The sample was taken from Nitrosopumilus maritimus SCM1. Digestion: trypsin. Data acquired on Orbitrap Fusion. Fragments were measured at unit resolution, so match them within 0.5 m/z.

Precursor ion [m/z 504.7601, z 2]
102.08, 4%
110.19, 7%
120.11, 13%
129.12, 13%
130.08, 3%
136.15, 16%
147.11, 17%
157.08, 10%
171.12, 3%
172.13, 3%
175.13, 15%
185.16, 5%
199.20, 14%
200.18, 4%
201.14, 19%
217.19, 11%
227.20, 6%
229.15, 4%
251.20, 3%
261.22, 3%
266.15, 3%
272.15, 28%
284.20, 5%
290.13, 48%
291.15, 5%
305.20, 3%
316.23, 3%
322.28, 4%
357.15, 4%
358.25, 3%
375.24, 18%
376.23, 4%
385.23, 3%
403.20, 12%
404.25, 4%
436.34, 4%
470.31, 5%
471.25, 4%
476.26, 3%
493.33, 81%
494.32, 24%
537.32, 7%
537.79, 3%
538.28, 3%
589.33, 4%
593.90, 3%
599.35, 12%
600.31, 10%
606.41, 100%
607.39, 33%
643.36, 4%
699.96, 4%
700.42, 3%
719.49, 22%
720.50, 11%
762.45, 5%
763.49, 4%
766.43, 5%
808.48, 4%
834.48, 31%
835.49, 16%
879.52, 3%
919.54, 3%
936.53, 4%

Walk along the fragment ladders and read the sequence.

The precursor m/z of 504.7601 at charge 2+ translates to a neutral mass of 1007.506 Da.

Beginning at water plus a proton (19.018), read the y ions from the C-terminus:
y2 322.28: +303.26 = possibly F + R, or M(+15.99) + R
y3 436.34: +114.06 = N
y4 493.33: +56.99 = G
y5 606.41: +113.08 = L/I
y6 719.49: +113.08 = L/I
y7 834.48: +114.99 = D
Mass difference, last y ion to MH+: 174.03 = a gap consistent with S + S

b ions: N-terminus first, starting mass one proton (1.007):
b ion 290.13: +289.12 = possibly C(+57.02) + E
b ion 403.20: +113.07 = L/I

So far the sequence reads {174.03}DLLGN{303.26}, with masses in place of the unread parts. L = Leu or Ile.

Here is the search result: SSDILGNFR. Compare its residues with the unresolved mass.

- SS: calculated 174.064, observed 174.03
- FR: calculated 303.170, observed 303.26
Its calculated mass is 1007.504 Da, and the precursor gives 1007.506.

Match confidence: firm
Annotated peaks: 120.11 (imm F), 147.11 (a2), 157.08 (b2-H2O), 175.13 (b2 or y1), 272.15 (b3-H2O), 290.13 (b3), 305.20 (y2-NH3), 322.28 (y2), 375.24 (a4), 385.23 (b4-H2O), 403.20 (b4), 404.25 (b4 iso1), 436.34 (y3), 476.26 (y4-NH3), 493.33 (y4), 494.32 (y4 iso1), 589.33 (y5-NH3), 606.41 (y5), 607.39 (y5 iso1), 719.49 (y6), 720.50 (y6 iso1), 834.48 (y7), 835.49 (y7 iso1)